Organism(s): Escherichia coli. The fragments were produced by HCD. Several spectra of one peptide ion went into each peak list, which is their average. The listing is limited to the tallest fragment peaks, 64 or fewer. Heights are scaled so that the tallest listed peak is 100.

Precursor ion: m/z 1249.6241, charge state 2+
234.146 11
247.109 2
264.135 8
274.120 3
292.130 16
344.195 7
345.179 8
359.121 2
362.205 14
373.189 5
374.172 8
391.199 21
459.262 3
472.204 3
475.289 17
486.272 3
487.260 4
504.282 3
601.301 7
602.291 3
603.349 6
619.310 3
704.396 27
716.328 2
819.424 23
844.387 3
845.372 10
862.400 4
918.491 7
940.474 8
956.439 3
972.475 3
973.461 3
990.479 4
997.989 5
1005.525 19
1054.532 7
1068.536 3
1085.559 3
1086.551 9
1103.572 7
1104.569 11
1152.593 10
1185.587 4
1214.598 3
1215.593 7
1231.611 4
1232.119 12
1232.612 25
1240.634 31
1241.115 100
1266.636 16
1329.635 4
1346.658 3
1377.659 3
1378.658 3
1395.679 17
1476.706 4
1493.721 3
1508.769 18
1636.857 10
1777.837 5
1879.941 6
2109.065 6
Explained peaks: 234.146 y2 +SK; 362.205 y3 +Q; 475.289 y4 +L; 603.349 y5 +Q; 704.396 y6 +T; 819.424 y7 +D; 918.491 y8 +V; 1005.525 y9 +S; 1152.593 y10 +F; 1266.636 y11 +N; 1395.679 y12 +E; 1508.769 y13 +L; 1636.857 y14 +K; 1879.941 y16 +NE; 940.474 y16^2+; 997.989 y17^2+ +D; 1054.532 y18^2+ +I; 292.130 b2 +QY; 391.199 b3 +V; 504.282 b4 +I; 619.310 b5 +D; 862.400 b7 +NE; 1103.572 b9 +KL; 1232.612 b10 +E; 1346.658 b11 +N; 1493.721 b12 +F; 344.195 y3-H2O; 345.179 y3-NH3; 1377.659 y12-H2O; 1378.658 y12-NH3; 274.120 b2-H2O; 373.189 b3-H2O; 374.172 b3-NH3; 486.272 b4-H2O; 487.260 b4-NH3; 601.301 b5-H2O; 716.328 b6-NH3; 844.387 b7-H2O; 845.372 b7-NH3; 972.475 b8-H2O; 973.461 b8-NH3; 1085.559 b9-H2O; 1086.551 b9-NH3; 1214.598 b10-H2O; 1215.593 b10-NH3; 1329.635 b11-NH3; 1476.706 b12-NH3; 1777.837 b15-NH3; 264.135 a2; 1240.634 precursor-H2O^2+; 1241.115 precursor-NH3^2+; 359.121 int. DNE; 472.204 int. IDNE
Proposed peptide: QYVIDNEKLENFSVDTQLQSK
Confidence: 99%
Also possible: n/a
PTMs: none | Theoretical neutral mass: 2497.2336 Da | Bonds covered: 17 of 20 | Stretches of unproven order: Q1-Y2, N6-E7, S20-K21